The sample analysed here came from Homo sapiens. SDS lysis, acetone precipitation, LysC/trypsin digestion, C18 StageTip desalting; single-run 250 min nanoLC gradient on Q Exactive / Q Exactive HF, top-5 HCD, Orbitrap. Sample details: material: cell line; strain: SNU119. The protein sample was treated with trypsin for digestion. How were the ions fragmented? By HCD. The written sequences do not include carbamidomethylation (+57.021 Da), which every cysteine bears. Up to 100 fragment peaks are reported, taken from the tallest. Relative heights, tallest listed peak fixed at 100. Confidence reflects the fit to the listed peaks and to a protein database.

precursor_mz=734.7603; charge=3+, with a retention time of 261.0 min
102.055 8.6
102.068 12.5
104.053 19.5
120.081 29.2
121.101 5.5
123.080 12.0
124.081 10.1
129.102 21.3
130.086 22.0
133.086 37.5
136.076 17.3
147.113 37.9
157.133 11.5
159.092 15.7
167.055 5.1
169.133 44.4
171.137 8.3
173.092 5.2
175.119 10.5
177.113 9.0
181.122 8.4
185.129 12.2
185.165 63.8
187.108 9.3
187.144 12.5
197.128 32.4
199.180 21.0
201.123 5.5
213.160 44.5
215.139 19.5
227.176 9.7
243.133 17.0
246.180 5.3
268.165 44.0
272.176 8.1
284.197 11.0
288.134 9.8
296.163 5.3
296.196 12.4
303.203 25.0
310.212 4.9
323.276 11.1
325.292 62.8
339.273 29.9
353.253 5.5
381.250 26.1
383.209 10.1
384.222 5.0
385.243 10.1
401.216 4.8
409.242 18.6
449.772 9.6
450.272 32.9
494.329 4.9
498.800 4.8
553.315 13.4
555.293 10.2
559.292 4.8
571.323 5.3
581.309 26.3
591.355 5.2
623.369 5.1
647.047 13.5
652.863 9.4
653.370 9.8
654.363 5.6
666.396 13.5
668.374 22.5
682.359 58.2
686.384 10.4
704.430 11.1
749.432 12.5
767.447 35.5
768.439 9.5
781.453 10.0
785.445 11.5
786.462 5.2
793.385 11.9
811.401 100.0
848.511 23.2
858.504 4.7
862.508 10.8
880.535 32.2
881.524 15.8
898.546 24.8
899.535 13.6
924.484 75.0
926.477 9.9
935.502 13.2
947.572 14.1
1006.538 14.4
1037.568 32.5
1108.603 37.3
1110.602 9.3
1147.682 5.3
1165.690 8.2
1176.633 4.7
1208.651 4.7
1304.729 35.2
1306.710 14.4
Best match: LVATWLTLPVALLETMFGVK
Confidence: 99%
Intensity explained: 66%; Protein match: Lysocardiolipin acyltransferase 1 (LCLAT1, Q6UWP7); Position in protein: 84-103; Precursor neutral mass: 2201.259 Da; Residues whose order the peaks leave open: L1-V2, L6-T7, P9-V10
Fragment matches: 147.11 is y1, 246.18 is y2, 303.20 is y3, 450.27 is y4, 581.31 is y5, 682.36 is y6, 811.40 is y7, 924.48 is y8, 1037.57 is y9, 1108.60 is y10, 1304.73 is y12, 652.86 is y12²⁺, 213.16 is b2, 284.20 is b3, 385.24 is b4, 571.32 is b5, 785.45 is b7, 898.55 is b8, 1165.69 is b11, 129.10 is y1-H2O, 130.09 is y1-NH3, 793.39 is y7-H2O, 553.32 is b5-H2O, 666.40 is b6-H2O, 767.45 is b7-H2O, 880.54 is b8-H2O, 1147.68 is b11-H2O, 185.17 is a2, 157.13 is AL-CO internal, 169.13 is PV-CO internal, 173.09 is AT internal, 185.13 is AL internal, 187.14 is LT-CO internal, 197.13 is PV internal, 199.18 is LL-CO internal, 215.14 is LT internal, 227.18 is LL internal, 243.13 is LE internal, 268.17 is PVA internal, 288.13 is TW internal, 310.21 is LPV internal, 381.25 is LPVA internal, 383.21 is TWL-H2O internal, 401.22 is TWL internal, 494.33 is PVALL internal, 102.06 is imm(E), 104.05 is imm(M), 120.08 is imm(F), 159.09 is imm(W), 653.37 is y12²⁺ iso1